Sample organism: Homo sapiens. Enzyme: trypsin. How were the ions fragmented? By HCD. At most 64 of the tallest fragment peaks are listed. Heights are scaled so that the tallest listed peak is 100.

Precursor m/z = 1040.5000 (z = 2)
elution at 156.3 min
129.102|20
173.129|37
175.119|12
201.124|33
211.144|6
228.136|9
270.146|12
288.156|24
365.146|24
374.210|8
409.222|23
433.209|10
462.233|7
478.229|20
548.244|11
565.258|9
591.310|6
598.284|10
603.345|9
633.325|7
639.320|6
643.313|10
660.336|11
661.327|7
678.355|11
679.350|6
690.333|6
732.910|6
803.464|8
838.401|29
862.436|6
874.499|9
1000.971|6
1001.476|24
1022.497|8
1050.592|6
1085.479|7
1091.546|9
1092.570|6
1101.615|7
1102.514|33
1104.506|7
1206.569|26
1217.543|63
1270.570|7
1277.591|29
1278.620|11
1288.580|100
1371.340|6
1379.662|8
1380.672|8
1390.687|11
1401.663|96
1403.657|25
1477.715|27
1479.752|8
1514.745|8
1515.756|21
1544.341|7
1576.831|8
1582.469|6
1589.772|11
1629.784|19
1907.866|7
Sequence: TVSYNILADTYAQTEFSR isolated at M+1
Reliability: 80%
Runners-up: TVSYN[Deamidated]ILADTYAQTEFSR (10%)
Either deamidation, or the instrument picked a heavier isotope.
Organism: Homo sapiens
Marked peaks (first sequence):
1288.580: y11
1401.663: y12
1217.543: y10
173.129: a2
1102.514: y9
201.124: b2
838.401: y7
1001.476: y8
365.146: SYN internal
288.156: b3
409.222: y3
1515.756: y13 isotope
478.229: SYNI internal
175.119: y1
270.146: b3-H2O
660.336: b6-H2O
678.355: b6
548.244: b5-NH3
433.209: b4-H2O
565.258: b5
228.136: NI internal
1514.745: y13
661.327: b6-NH3
1270.570: y11-H2O
1085.479: y9-NH3
639.320: y5